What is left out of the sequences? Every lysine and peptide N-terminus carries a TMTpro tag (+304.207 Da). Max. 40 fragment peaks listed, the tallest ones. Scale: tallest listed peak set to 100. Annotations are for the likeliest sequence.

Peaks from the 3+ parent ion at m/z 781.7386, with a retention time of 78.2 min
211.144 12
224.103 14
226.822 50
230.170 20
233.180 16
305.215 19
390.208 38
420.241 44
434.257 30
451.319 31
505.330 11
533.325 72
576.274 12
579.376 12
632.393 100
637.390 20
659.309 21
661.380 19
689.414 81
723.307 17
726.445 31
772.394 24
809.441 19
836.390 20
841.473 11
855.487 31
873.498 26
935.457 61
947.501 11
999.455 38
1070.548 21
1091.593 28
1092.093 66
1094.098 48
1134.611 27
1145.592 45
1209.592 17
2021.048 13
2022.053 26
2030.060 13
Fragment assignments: 390.208 -> y4, 576.274 -> y6 +AD, 723.307 -> y7 +M[+15.9949], 836.390 -> y8 +I, 999.455 -> y9 +Y, 1209.592 -> y11 +PI, 434.257 -> b1 +E, 533.325 -> b2 +V, 632.393 -> b3 +V, 689.414 -> b4 +G, 873.498 -> b6 +PS, 1134.611 -> b8 +FN, 659.309 -> y7-CH4SO, 772.394 -> y8-CH4SO, 935.457 -> y9-CH4SO, 1145.592 -> y11-CH4SO, 855.487 -> b6-H2O, 505.330 -> a2, 211.144 -> int. PI, 305.215 -> cleaved tag
Putative IDs: {"EVVGPSFNPIYIM[+15.9949]ADSGAR": "firm"}
Modifications: oxidation on M13; Elemental formula: C98[13C]7H164N24[15N]2O32S; Theoretical neutral mass: 2342.1901 Da; Error: +1.6 ppm; Share of listed intensity explained: 58%; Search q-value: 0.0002; Protein match: DNA-directed RNA polymerase subunit beta' (rpoC, Q6MJ10); Position in protein: 699-717; Measured neutral mass: 2342.194 Da
Likely co-fragmented peptide: DIQFFDKDFQK (3+, m/z 781.78): 451.319 -> y1, 579.376 -> y2, 661.380 -> b3, 726.445 -> y3, 841.473 -> y4, 1070.548 -> b6

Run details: This one is from Bdellovibrio bacteriovorus HD100. The sample: strain: HD100 and K-12 MG1655; material: cell pellet; genotype: wild type; medium: Ca/HEPES buffer. The proteins had been digested by trypsin. The experiment used Orbitrap Fusion Lumos as its mass spectrometer.